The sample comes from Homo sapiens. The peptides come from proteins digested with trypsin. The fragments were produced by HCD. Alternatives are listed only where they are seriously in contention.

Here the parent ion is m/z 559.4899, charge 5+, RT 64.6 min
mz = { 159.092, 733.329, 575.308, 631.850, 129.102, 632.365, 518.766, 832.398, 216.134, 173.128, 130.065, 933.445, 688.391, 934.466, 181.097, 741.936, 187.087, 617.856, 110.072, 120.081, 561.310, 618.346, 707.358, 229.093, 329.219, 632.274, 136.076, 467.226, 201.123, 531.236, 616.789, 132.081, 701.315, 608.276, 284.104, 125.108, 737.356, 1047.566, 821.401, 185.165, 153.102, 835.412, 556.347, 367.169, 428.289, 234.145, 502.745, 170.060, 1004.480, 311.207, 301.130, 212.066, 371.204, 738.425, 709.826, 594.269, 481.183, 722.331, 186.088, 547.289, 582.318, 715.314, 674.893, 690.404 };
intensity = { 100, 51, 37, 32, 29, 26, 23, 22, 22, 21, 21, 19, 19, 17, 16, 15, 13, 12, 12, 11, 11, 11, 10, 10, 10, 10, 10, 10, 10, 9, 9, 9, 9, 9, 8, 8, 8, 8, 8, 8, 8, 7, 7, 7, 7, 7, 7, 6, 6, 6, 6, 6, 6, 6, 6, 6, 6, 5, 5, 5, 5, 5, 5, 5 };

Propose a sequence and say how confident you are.
SKIVGAPMHDLLLWNNATVTTC(+57.02)HSK (confident)

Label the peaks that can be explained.
y2 = 234.15, y3 = 371.20, y4 = 531.24, y6 = 733.33, y6²⁺ = 367.17, y7 = 832.40, y8 = 933.45, y8²⁺ = 467.23, y9 = 1004.48, y9²⁺ = 502.75, y11²⁺ = 616.79, y12²⁺ = 709.83, b2 = 216.13, b3 = 329.22, b4 = 428.29, b6 = 556.35, b10²⁺ = 518.77, b11²⁺ = 575.31, b12²⁺ = 631.85, b13²⁺ = 688.39, y1-H2O = 129.10, y6-H2O = 715.31, y11-NH3²⁺ = 608.28, y12-NH3²⁺ = 701.32, b3-H2O = 311.21, int(TV-CO) = 173.13, int(NA) = 186.09, int(TV) = 201.12, int(NN) = 229.09, int(WN) = 301.13, int(PMHD) = 481.18, int(PMHDL) = 594.27, int(PMHDLL) = 707.36, immonium H = 110.07, immonium W = 159.09

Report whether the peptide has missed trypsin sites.
The count is 1, after K2.

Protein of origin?
C-1-tetrahydrofolate synthase, cytoplasmic (MTHFD1, P11586), residues 174 to 198.